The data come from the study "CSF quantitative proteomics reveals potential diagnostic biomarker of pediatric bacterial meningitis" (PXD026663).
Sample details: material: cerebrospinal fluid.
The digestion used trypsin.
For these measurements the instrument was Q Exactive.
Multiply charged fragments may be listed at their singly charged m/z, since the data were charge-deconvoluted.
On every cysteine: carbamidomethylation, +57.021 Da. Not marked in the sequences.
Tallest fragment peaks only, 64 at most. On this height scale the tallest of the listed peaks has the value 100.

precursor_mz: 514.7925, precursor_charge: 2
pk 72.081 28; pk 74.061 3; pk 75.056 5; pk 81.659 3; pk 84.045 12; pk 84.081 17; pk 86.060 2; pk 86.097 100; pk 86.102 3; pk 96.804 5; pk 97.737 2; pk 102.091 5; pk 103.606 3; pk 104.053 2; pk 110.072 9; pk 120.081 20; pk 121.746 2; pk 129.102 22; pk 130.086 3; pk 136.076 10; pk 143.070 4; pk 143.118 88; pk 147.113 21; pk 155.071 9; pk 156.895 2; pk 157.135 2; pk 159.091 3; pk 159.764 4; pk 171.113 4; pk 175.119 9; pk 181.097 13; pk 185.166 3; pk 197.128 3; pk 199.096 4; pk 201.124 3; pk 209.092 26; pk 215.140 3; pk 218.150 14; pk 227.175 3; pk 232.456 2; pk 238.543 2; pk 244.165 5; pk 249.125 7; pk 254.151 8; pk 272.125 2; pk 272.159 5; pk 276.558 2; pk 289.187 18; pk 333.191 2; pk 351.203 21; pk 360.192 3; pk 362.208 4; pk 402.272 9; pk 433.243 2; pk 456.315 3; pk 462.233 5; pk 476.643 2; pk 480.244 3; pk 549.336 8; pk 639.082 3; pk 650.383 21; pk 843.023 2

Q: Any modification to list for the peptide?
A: The answer is yes: cyclisation to pyroglutamate on the N-terminus.

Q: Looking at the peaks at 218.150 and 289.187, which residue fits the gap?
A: The separation is 71.037, consistent with alanine (A) at residue mass 71.037.

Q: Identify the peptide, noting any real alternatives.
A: [Gln->pyro-Glu]-QPGITFIAAK, probability 99%

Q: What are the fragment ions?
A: 74.06 imm(T); 84.05 a1; 84.08 imm(K-NH3); 86.10 imm(L/I); 120.08 imm(F); 129.10 y1-H2O; 130.09 y1-NH3; 143.12 GI-CO internal; 147.11 y1; 171.11 GI internal; 181.10 a2; 197.13 IT-H2O internal; 201.12 y2-NH3; 209.09 b2; 215.14 IT internal; 218.15 y2; 249.13 TF internal; 272.16 y3-NH3; 289.19 y3; 362.21 ITF internal; 402.27 y4; 433.24 TFIA internal; 462.23 b5-H2O; 480.24 b5; 549.34 y5; 650.38 y6

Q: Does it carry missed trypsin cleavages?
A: Missed cleavages: none.

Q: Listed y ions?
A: y1, y2, y3, y4, y5 and y6.